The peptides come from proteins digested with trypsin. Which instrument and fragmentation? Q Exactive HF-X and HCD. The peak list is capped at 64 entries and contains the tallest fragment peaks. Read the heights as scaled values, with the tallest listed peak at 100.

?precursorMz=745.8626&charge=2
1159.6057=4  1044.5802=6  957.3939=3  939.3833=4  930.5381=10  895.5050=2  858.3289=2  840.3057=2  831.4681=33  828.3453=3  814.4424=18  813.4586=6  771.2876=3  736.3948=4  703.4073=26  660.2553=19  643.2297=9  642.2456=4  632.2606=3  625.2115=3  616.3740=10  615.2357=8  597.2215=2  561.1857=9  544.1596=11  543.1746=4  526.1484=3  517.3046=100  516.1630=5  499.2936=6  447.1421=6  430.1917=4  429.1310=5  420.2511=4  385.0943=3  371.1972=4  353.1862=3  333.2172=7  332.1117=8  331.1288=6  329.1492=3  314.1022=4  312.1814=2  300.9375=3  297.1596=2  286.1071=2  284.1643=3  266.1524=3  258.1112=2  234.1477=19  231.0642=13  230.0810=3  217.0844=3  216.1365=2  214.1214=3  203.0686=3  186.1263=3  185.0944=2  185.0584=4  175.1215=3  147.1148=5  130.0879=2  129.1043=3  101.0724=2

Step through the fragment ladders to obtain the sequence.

The precursor at m/z 745.8626 with charge 2+ has a neutral mass of 1489.711 Da.

From a start of water plus a proton (19.018), the y ions read from the C-terminal end:
y1 147.1148: +128.0970 = K
y2 234.1477: +87.0329 = S
y3 333.2172: +99.0695 = V
y4 420.2511: +87.0339 = S
y5 517.3046: +97.0535 = P
y6 616.3740: +99.0694 = V
y7 703.4073: +87.0333 = S
y8 831.4681: +128.0608 = Q
y9 930.5381: +99.0700 = V
y10 1044.5802: +114.0421 = N
y11 1159.6057: +115.0255 = D
Delta (MH+ - last y): 331.11 = a gap that this step does not resolve

b series | from N-terminus | start H+ (1.007):
b2 231.0642: +230.0569 = a gap consistent with D + D
b3 332.1117: +101.0475 = T
b4 447.1421: +115.0304 = D
b5 561.1857: +114.0436 = N
b6 660.2553: +99.0696 = V

These steps get as far as [230.0569]TDNVQSVPSVSK, leaving the gaps open.

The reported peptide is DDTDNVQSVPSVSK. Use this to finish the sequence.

DD weighs 230.054, for the gap of 230.0569.
Its calculated mass is 1489.690 Da, and the precursor gives 1489.711.

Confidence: 0.99
Peak identities: 101.07 [imm Q], 129.10 [y1-H2O], 130.09 [y1-NH3], 147.11 [y1], 185.09 [int(PS)], 186.13 [int(NV-CO)], 203.07 [a2], 214.12 [int(NV)], 216.14 [y2-H2O], 217.08 [int(DT)], 230.08 [int(DN)], 231.06 [b2], 234.15 [y2], 266.15 [int(SVP-H2O)], 284.16 [int(SVP)], 314.10 [b3-H2O], 329.15 [int(DNV)], 331.13 [int(TDN)], 332.11 [b3], 333.22 [y3], 371.20 [int(SVPS)], 420.25 [y4], 429.13 [b4-H2O], 447.14 [b4], 499.29 [y5-H2O], 517.30 [y5], 543.17 [b5-H2O], 544.16 [b5-NH3], 561.19 [b5], 616.37 [y6], 632.26 [a6], 642.25 [b6-H2O], 643.23 [b6-NH3], 660.26 [b6], 703.41 [y7], 771.29 [b7-NH3], 813.46 [y8-H2O], 814.44 [y8-NH3], 831.47 [y8], 858.33 [b8-NH3], 930.54 [y9], 957.39 [b9-NH3], 1044.58 [y10], 1159.61 [y11]